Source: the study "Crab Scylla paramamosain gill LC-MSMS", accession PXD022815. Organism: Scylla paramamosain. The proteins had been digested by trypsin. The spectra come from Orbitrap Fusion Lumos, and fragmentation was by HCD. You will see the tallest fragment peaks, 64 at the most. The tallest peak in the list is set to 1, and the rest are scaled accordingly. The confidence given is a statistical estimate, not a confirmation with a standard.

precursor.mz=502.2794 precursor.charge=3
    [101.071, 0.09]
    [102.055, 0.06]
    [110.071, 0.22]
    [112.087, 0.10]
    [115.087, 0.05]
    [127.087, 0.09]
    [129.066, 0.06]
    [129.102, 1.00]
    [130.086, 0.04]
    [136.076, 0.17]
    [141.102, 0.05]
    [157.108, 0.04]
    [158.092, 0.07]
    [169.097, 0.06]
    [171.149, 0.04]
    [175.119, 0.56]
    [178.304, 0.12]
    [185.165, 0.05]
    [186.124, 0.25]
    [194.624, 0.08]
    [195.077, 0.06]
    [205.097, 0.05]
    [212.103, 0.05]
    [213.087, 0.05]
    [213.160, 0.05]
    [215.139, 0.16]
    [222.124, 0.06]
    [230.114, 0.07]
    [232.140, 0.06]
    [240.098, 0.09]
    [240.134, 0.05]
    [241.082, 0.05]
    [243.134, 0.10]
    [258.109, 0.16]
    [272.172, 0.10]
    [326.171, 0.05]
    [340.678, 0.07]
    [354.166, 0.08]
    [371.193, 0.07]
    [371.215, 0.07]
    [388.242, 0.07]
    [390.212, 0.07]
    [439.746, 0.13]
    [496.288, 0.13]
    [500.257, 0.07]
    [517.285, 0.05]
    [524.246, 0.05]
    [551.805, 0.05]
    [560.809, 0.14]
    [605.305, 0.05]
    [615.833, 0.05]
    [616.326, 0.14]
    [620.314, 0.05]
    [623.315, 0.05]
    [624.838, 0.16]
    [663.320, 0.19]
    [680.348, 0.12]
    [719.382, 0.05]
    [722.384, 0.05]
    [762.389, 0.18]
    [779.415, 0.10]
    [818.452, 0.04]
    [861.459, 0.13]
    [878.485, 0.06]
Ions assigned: 175.119: y1+, 388.242: y3+, 194.624: y3++, 517.285: y4+, 680.348: y5+, 340.678: y5++, 779.415: y6+, 390.212: y6++, 878.485: y7+, 439.746: y7++, 496.288: y8++, 560.809: y9++, 624.838: y10++, 129.066: b2+, 157.108: y1-H2O+, 158.092: y1-NH3+, 371.215: y3-NH3+, 500.257: y4-NH3+, 663.320: y5-NH3+, 762.389: y6-NH3+, 861.459: y7-NH3+, 551.805: y9-H2O++, 615.833: y10-H2O++, 616.326: y10-NH3++, 240.134: b3-NH3+, 101.071: a2+, 185.165: internal IV-CO, 186.124: internal GK, 213.160: internal IV, 215.139: internal EI-CO, 230.114: internal QE-CO, 240.098: internal QE-H2O, 243.134: internal EI, 258.109: internal QE, 371.193: internal QEI, 102.055: E immonium, 112.087: R-NH3 immonium, 136.076: Y immonium
Proposed peptides:
  AGKQEIVVYEGRR (99%)
PTMs: none
Formula: C65H109N21O20
Precursor mass error: +0.4 ppm
Matched intensity: 62%
Source protein: Uncharacterized protein (O3P69_014128, A0AAW0SFY0)
Position in protein: 137-149
Observed mass: 1503.816 Da
Order not shown by the fragments: A1-G2, G11-R12